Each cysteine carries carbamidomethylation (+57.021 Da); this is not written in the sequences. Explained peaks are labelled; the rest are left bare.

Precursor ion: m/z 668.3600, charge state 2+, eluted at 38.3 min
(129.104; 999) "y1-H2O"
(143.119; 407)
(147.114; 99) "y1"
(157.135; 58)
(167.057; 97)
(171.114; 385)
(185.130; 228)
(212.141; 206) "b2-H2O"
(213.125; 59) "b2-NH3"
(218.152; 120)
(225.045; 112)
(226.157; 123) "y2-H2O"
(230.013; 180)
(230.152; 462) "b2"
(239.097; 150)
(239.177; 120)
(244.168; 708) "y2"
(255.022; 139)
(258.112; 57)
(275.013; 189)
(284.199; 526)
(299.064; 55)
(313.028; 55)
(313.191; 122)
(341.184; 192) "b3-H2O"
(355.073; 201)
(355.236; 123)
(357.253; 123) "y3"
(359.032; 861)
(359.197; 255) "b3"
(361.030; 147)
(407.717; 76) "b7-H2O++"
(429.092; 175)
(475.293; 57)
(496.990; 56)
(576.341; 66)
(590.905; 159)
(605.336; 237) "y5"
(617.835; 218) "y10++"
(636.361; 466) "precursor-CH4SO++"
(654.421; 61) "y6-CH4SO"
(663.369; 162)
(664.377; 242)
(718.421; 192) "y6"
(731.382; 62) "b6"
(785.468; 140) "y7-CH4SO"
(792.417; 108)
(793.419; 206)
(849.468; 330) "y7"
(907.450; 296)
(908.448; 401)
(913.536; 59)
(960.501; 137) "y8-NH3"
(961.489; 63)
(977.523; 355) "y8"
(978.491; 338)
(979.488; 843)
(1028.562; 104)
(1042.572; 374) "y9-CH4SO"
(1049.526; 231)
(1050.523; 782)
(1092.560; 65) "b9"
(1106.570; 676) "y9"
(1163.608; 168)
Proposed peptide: TKEQMLTM(ox)LPK (confidence 99%)
Calculated monoisotopic mass: 1334.6938 Da | Precursor error: +8.7 ppm | Explained intensity: 43% | Protein match: Zinc finger and SCAN domain-containing protein 2 (ZSCAN2, Q7Z7L9) | Organism: Homo sapiens

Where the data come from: Taxon: Homo sapiens. The method of fragmentation was HCD.